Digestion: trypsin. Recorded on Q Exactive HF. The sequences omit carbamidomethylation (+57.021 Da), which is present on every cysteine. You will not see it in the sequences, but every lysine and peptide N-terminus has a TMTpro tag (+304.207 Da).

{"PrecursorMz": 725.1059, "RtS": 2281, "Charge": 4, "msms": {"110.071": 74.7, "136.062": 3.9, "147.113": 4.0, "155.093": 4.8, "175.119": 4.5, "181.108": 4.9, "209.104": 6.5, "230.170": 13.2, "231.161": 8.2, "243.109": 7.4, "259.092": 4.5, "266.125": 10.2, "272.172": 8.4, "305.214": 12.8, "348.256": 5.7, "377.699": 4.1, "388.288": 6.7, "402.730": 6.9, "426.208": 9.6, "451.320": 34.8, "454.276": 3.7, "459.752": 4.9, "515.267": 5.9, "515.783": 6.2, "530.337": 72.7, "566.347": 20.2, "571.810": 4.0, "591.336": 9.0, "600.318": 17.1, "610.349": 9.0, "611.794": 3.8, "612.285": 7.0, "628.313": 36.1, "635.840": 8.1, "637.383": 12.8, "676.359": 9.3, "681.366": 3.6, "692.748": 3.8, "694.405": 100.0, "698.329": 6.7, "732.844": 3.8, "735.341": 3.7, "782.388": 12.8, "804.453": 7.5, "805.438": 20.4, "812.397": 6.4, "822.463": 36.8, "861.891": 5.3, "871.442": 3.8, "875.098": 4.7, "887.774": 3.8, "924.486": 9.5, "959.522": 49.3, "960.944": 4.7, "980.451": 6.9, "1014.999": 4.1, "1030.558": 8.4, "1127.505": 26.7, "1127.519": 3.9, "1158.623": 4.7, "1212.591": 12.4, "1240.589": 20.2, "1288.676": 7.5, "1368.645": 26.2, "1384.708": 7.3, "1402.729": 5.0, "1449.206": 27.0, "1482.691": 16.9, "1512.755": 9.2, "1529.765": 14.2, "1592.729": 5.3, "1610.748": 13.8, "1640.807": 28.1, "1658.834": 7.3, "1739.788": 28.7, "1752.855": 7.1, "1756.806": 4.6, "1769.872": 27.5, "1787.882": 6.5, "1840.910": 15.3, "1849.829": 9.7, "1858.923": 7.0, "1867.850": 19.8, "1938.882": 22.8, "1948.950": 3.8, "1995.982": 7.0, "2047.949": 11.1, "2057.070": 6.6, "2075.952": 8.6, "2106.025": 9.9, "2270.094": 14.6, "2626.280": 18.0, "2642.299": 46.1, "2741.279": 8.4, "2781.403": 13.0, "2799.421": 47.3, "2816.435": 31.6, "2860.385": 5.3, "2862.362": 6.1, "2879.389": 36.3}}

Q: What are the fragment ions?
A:
110.07	imm H
181.11	AH-CO internal
209.10	AH internal
231.16	b1²⁺
243.11	QN internal
259.09	EE internal
266.13	HQ internal
305.21	intact tag
402.73	y5-H2O²⁺
426.21	b5-H2O²⁺
451.32	y1
515.27	b7-H3PO4²⁺
515.78	y7²⁺
530.34	b2-H3PO4
566.35	y2
571.81	b8-H3PO4²⁺
600.32	a2
611.79	b8-H2O²⁺
612.29	b8-NH3²⁺
628.31	b2
635.84	b9-H3PO4²⁺
637.38	y3
694.41	y4
732.84	b10-H2O²⁺
735.34	b16³⁺
782.39	b4
804.45	y5-H2O
805.44	y5-NH3
822.46	y5
861.89	b12-NH3²⁺
959.52	y6
960.94	b14-H2O²⁺
980.45	b6-H2O
1015.00	y15²⁺
1030.56	y7
1127.51	b7
1158.62	y8
1212.59	a8
1240.59	b8
1368.65	b9
1384.71	b10-H3PO4
1449.21	prec²⁺
1482.69	b10
1529.77	y11
1592.73	b11-H2O
1610.75	b11
1640.81	y12-NH3
1739.79	b12
1769.87	b13-H3PO4
1840.91	b14-H3PO4
1849.83	b13-H2O
1867.85	b13
1938.88	b14
2047.95	a15
2075.95	b15
2106.03	b16-H3PO4
2270.09	y18

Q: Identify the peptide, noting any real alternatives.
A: RS[Phospho]PGSEEIQNQEQAHQGADK
Match probability: 99%

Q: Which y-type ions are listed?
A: y1, y2, y3, y4, y5, y6, y7, y8, y11, y15 and y18.

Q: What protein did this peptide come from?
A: Synaptotagmin-like protein 5 (Sytl5, Q812E4), residues 146 to 165.

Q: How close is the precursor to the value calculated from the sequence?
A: The theoretical m/z is 725.1063, which gives an error of -0.6 ppm.